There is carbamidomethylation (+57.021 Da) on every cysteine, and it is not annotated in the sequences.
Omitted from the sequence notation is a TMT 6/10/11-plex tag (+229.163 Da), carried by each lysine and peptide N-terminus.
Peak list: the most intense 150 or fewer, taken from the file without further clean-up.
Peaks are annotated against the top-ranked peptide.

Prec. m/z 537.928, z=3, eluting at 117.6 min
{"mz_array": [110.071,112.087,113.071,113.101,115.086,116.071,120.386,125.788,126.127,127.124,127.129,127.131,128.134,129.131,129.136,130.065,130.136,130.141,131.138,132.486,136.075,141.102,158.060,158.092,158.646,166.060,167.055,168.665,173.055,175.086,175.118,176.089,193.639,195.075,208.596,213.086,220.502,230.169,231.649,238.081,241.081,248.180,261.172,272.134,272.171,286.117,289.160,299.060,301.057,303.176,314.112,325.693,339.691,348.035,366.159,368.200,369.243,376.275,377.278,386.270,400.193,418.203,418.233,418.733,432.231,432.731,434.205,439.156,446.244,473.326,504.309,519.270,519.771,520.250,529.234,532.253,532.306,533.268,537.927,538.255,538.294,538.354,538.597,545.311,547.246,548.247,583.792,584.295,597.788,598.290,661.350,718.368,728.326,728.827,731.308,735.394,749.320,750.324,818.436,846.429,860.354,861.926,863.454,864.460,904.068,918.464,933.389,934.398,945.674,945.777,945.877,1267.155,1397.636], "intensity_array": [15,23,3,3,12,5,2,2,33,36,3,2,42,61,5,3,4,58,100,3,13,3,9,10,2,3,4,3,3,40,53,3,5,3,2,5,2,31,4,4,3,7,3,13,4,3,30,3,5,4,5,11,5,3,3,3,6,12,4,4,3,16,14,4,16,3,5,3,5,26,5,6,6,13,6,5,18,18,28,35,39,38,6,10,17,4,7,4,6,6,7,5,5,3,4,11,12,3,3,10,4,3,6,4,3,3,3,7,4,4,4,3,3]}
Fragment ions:
131.138 reporter ion
129.131 reporter ion
130.141 reporter ion
175.118 y1
128.134 reporter ion
127.124 reporter ion
126.127 reporter ion
230.169 intact tag
289.160 y2
537.927 precursor 3+
112.087 imm R-NH3
533.268 b6 2+
532.306 b2-NH3
547.246 y4
432.231 b5 2+
418.203 y3
136.075 imm Y
272.134 y2-NH3
749.320 y5
735.394 b4
158.092 y1-NH3
846.429 b5-NH3
934.398 y7
661.350 b3-NH3
529.234 y4-H2O
598.290 b7 2+ iso1
863.454 b5
597.788 b7 2+
193.639 b1 2+
129.136 reporter ion
718.368 b4-NH3
532.253 precursor-NH3 3+
339.691 b3 2+
731.308 y5-H2O
548.247 y4 iso1
860.354 y6-NH3
130.136 reporter ion
864.460 b5 iso1
386.270 b1
432.731 b5 2+ iso1
127.129 reporter ion
366.159 y5-H2O 2+
750.324 y5 iso1
368.200 b4 2+
400.193 y3-H2O
127.131 reporter ion
Proposed sequence: RYEGQW[+15.9949]EENR - 0.90
Formula: C66[13C]4H103N20[15N]O23
Theoretical neutral mass: 1610.7640 Da
Share of listed intensity explained: 61%
Bond coverage: 8 of 9
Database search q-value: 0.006
From protein: Central apparatus associated protein C1a-18 (CHLRE_17g729850v5, Q45QX6)
Organism: Chlamydomonas reinhardtii
Neutral mass: 1610.762 Da

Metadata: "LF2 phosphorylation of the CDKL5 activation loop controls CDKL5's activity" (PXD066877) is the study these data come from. The sample under study is from Chlamydomonas reinhardtii. The sample: method: TMT 6-plex, Q Exactive Plus. Proteolysis was carried out with trypsin. Fragmentation technique: HCD.